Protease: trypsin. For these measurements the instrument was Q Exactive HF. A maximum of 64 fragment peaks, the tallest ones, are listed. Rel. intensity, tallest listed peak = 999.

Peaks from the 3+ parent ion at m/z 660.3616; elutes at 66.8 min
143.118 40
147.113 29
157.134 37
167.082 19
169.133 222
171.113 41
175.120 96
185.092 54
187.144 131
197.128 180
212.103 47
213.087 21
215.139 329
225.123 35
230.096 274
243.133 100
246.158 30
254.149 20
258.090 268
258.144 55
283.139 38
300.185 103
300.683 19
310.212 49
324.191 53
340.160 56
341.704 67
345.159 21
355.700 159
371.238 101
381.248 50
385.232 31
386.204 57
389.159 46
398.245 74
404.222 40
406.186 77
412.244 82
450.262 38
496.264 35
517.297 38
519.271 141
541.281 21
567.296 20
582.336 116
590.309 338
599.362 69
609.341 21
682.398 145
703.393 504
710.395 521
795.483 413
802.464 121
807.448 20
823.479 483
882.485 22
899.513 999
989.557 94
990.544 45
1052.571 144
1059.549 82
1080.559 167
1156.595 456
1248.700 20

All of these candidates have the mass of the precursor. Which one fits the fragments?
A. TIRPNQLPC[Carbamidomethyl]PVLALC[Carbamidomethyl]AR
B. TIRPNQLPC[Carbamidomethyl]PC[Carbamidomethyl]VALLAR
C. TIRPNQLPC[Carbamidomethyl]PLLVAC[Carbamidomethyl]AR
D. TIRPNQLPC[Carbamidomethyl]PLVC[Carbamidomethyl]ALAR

A, sequence TIRPNQLPC[Carbamidomethyl]PVLALC[Carbamidomethyl]AR.

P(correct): 99%
Peaks accounted for:
y1+ 175.12
a2+ 187.14
b2-H2O+ 197.13
PN internal 212.10
b2+ 215.14
PC[Carbamidomethyl]-CO internal 230.10
y2+ 246.16
PC[Carbamidomethyl] internal 258.09
PVL internal 310.21
PNQ internal 340.16
ALC[Carbamidomethyl] internal 345.16
b6++ 355.70
b3+ 371.24
PVLA internal 381.25
y3-NH3+ 389.16
y3+ 406.19
b7++ 412.24
y8++ 450.26
RPNQ internal 496.26
y4+ 519.27
PC[Carbamidomethyl]PVL internal 567.30
b5+ 582.34
y5+ 590.31
a6+ 682.40
y6+ 703.39
b6+ 710.40
a7+ 795.48
y7+ 802.46
b7+ 823.48
y8-NH3+ 882.49
y8+ 899.51
a9+ 1052.57
y9+ 1059.55
b9+ 1080.56
y10+ 1156.60